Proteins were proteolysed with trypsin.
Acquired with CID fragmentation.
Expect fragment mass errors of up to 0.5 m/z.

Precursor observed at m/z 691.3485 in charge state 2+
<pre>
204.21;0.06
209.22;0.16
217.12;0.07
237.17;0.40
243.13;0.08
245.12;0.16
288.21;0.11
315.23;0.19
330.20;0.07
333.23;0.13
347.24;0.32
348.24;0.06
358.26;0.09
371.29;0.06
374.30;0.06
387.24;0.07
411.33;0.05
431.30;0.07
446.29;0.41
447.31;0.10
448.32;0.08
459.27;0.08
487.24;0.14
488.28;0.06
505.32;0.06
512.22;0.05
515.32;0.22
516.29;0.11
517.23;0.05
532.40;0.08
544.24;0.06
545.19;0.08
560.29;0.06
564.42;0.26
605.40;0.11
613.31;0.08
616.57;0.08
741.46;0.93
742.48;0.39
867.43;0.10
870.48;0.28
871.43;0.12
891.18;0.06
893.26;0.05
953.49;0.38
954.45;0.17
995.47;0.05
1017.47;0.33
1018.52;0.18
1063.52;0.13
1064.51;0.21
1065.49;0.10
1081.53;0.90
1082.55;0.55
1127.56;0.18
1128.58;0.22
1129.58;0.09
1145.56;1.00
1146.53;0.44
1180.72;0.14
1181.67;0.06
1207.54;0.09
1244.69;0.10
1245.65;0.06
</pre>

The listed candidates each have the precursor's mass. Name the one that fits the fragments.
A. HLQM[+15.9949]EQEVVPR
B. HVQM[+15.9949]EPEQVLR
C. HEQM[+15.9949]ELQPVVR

(B)
Matching b and y ions: 3 for A, 14 for B and 3 for C.

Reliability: near certain
Peak annotations: y9 = 1145.56 | y6 = 741.46 | y9 isotope = 1146.53 | b2 = 237.17 | y6 isotope = 742.48 | y8 = 1017.47 | b3-18 = 347.24 | y7 = 870.48 | y9-18^2 = 564.42 | y4 = 515.32 | y9-17 = 1128.58 | y9-18 = 1127.56 | y8 isotope = 1018.52 | a2 = 209.22 | y7 isotope = 871.43 | y2 = 288.21 | y4 isotope = 516.29 | y10 = 1244.69 | b7 = 867.43 | b10 = 1207.54 | y9-17 isotope = 1129.58 | a5 = 613.31 | y3 = 387.24 | y10 isotope = 1245.65 | y6^2 = 371.29 | b8 = 995.47 | b4 = 512.22